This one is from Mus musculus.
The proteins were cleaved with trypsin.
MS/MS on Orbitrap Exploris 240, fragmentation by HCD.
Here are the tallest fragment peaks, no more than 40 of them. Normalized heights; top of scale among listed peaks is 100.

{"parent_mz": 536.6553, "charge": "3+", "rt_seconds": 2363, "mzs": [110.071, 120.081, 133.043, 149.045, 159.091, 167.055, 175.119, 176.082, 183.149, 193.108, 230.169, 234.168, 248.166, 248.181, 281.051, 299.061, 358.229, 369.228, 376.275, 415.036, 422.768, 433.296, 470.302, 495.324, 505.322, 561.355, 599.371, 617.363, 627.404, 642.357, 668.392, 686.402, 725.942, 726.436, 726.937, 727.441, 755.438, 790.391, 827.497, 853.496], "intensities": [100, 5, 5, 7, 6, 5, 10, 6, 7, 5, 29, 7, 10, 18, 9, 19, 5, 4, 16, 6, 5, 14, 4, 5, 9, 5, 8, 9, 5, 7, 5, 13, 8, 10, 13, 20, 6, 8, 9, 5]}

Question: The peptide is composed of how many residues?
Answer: Number of residues: 11.

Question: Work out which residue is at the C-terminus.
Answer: Residue: lysine (K).

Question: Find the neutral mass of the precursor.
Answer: The neutral mass is 1606.944 Da, from (m/z − 1.00728) × 3.

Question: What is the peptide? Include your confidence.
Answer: (tmt)-AGLVGPELHEK(tmt) (firm)

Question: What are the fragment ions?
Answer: 110.071 = Imm-H, 230.169 = tag ion, 358.229 = b2, 369.228 = y4-H2O 2+, 376.275 = y1, 505.322 = y2, 617.363 = y9-NH3 2+, 627.404 = b5, 853.496 = b7